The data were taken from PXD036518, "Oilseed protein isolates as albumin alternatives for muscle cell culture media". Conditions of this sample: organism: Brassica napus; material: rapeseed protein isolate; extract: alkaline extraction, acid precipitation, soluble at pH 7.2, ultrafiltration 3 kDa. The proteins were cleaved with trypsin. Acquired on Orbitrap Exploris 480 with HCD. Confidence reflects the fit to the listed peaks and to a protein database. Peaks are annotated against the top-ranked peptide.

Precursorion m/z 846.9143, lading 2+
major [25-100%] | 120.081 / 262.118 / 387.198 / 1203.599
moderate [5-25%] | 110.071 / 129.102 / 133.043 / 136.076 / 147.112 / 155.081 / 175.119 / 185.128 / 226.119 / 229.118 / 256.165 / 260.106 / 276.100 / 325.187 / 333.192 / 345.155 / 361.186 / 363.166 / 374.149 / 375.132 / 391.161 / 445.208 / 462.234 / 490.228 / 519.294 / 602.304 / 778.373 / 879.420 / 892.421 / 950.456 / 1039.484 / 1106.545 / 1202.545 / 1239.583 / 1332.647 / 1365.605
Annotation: 175.119 = y1 +R; 387.198 = y3 +PD; 778.373 = y6 +YLD; 879.420 = y7 +T; 950.456 = y8 +A; 1106.545 = y10 +GV; 1203.599 = y11 +P; 602.304 = y11 2+; 1332.647 = y12 +E; 262.118 = b3 +GGF; 361.186 = b4 +V; 490.228 = b5 +E; 333.192 = a4; 462.234 = a5; 155.081 = internal PG; 229.118 = internal VE; 325.187 = internal PGVA; 120.081 = imm F; 136.076 = imm Y
Leading candidate: GGFVEPGVATYLDPDR (confidence 99%)
Elemental formula: C76H113N19O25
Calculated mass: 1691.8155 Da
Mass error: -0.9 ppm
Intensity explained: 68%
Bonds covered: 9 of 15
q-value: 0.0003
Observed mass: 1691.814 Da
Order not shown by the fragments: G1-F3, G7-V8, Y11-D13, P14-D15